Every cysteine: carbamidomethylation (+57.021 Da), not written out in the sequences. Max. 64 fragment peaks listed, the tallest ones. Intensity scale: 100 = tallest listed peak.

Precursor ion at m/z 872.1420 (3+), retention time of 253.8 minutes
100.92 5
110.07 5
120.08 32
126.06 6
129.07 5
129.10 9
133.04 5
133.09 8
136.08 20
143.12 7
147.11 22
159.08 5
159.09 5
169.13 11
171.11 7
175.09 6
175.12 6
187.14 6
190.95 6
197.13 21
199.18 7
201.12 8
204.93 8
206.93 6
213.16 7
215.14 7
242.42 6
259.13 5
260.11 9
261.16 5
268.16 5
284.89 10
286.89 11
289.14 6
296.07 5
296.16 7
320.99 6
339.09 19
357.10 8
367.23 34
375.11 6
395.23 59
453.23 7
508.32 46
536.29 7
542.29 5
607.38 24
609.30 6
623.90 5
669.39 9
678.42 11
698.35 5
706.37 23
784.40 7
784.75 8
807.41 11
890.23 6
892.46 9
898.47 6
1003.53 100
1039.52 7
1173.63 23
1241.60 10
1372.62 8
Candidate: [Gln->pyro-Glu]-QLAVLVAFSSVTNQGLPVTPTFWR (prob. 90%)
Modifications: cyclisation to pyroglutamate on the N-terminus
Chemical formula: C123H188N30O33
Precursor mass error: +3.3 ppm
Intensity explained: 57%
Bonds covered: 11 of 23
Protein's organism: Homo sapiens
Neutral mass: 2613.404 Da
Assignments:
175.12,y1
609.30,y4
706.37,y5
807.41,y6
1003.53,y8
1173.63,y10
296.16,b3
395.23,b4
508.32,b5
607.38,b6
678.42,b7
197.13,a2
268.16,a3
367.23,a4
143.12,internal AV-CO
171.11,internal AV
201.12,internal VT
213.16,internal VL
120.08,immonium F
159.09,immonium W

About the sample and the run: The sample was sourced from Homo sapiens. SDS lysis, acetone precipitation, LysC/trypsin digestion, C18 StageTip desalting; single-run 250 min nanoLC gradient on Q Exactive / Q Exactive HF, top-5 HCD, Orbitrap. Conditions of this sample: material: cell line; strain: TOV112D. The peptides come from proteins digested with trypsin. The spectra were recorded with HCD fragmentation.